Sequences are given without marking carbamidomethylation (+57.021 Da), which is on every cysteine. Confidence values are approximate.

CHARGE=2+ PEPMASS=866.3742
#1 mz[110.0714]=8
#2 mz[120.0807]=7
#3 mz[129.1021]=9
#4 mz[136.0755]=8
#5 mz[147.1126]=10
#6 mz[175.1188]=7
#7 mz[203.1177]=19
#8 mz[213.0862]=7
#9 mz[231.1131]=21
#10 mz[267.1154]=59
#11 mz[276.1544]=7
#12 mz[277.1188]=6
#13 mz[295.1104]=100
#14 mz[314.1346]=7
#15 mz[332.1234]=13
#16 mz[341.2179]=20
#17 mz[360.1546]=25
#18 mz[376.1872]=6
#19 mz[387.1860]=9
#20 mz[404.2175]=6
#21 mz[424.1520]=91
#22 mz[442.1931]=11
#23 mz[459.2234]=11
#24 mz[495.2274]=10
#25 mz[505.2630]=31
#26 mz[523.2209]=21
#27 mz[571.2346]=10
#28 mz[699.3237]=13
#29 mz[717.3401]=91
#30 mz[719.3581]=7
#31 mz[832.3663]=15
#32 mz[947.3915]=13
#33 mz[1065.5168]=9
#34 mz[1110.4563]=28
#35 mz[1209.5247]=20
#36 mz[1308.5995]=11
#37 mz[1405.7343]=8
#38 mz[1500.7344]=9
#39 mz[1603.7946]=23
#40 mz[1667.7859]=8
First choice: M(ox)FEVVYDDPDTQEK
ID confidence: very strong
Formula: C75H110N16O29S
Calculated mass: 1730.7345 Da
Error: -0.4 ppm
Share of listed intensity explained: 84%
Bond coverage: 11 of 13
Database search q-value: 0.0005
Fragment matches:
#1 mz[110.0714]=8 <none>
#2 mz[120.0807]=7 <imm. F>
#3 mz[129.1021]=9 <y1-H2O>
#4 mz[136.0755]=8 <imm. Y>
#5 mz[147.1126]=10 <y1>
#6 mz[175.1188]=7 <none>
#7 mz[203.1177]=19 <none>
#8 mz[213.0862]=7 <internal DP>
#9 mz[231.1131]=21 <b2-CH4SO>
#10 mz[267.1154]=59 <a2>
#11 mz[276.1544]=7 <y2>
#12 mz[277.1188]=6 <internal FE>
#13 mz[295.1104]=100 <b2>
#14 mz[314.1346]=7 <internal PDT>
#15 mz[332.1234]=13 <none>
#16 mz[341.2179]=20 <none>
#17 mz[360.1546]=25 <b3-CH4SO>
#18 mz[376.1872]=6 <internal FEV>
#19 mz[387.1860]=9 <y3-NH3>
#20 mz[404.2175]=6 <y3>
#21 mz[424.1520]=91 <b3>
#22 mz[442.1931]=11 <internal PDTQ>
#23 mz[459.2234]=11 <b4-CH4SO>
#24 mz[495.2274]=10 <a4>
#25 mz[505.2630]=31 <y4>
#26 mz[523.2209]=21 <b4>
#27 mz[571.2346]=10 <internal PDTQE>
#28 mz[699.3237]=13 <y6-H2O>
#29 mz[717.3401]=91 <y6>
#30 mz[719.3581]=7 <none>
#31 mz[832.3663]=15 <y7>
#32 mz[947.3915]=13 <y8>
#33 mz[1065.5168]=9 <none>
#34 mz[1110.4563]=28 <y9>
#35 mz[1209.5247]=20 <y10>
#36 mz[1308.5995]=11 <y11>
#37 mz[1405.7343]=8 <none>
#38 mz[1500.7344]=9 <none>
#39 mz[1603.7946]=23 <none>
#40 mz[1667.7859]=8 <none>

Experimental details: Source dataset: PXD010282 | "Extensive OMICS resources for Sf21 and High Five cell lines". The study covers Spodoptera frugiperda and Trichoplusia ni. Sample conditions: strain: Sf21; material: cells; extract: tryptic peptides, high pH reversed-phase prefractionated; method: MaxQuant Andromeda peak list, HCD FTMS. Proteins were proteolysed with trypsin. Note that fragments of known charge are reported as if singly charged.